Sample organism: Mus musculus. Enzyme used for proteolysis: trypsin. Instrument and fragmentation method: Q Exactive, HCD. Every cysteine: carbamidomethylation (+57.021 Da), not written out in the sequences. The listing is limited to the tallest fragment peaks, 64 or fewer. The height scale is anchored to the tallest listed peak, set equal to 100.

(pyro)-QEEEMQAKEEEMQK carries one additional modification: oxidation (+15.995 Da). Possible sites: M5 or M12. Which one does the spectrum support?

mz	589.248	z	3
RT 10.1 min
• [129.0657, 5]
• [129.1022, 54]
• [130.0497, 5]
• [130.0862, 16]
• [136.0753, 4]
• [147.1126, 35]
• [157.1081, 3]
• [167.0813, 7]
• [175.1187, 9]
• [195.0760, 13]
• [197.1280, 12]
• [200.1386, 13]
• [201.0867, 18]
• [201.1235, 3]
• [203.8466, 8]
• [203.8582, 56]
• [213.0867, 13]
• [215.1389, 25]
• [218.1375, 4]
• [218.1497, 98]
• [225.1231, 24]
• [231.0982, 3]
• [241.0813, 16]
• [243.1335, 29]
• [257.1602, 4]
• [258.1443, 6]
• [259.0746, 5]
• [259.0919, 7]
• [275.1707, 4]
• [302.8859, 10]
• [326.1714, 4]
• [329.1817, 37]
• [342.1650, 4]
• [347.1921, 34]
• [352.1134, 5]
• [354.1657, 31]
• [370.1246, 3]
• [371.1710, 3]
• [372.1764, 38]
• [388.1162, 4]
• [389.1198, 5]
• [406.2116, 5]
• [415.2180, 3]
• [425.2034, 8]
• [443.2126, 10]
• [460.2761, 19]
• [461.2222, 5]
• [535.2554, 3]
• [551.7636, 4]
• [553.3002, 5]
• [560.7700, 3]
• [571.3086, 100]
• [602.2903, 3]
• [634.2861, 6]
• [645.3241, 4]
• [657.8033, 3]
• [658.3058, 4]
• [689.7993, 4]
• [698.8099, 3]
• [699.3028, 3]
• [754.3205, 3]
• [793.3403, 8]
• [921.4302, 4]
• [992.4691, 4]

(pyro)-QEEEM(ox)QAKEEEMQK, with M5 as the site. The evidence from y3 at 406.2116, y7^2 at 461.2222 and y6 at 793.3403 fits M5 and not M12.

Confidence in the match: 0.99
Labelled peaks:
y1 +K	147.1126
y2 +Q	275.1707
y3 +M	406.2116
y4 +E	535.2554
y6 +EE	793.3403
y7 +K	921.4302
y7^2	461.2222
y8 +A	992.4691
y9^2 +Q	560.7700
y10^2 +M(ox)	634.2861
y11^2 +E	698.8099
b2 +(pyro)-QE	241.0813
b3 +E	370.1246
y1-H2O	129.1022
y1-NH3	130.0862
y2-H2O	257.1602
y2-NH3	258.1443
y9-H2O^2	551.7636
y10-CH4SO^2	602.2903
y11-H2O^2	689.7993
y12-H2O^2	754.3205
b3-H2O	352.1134
a2	213.0867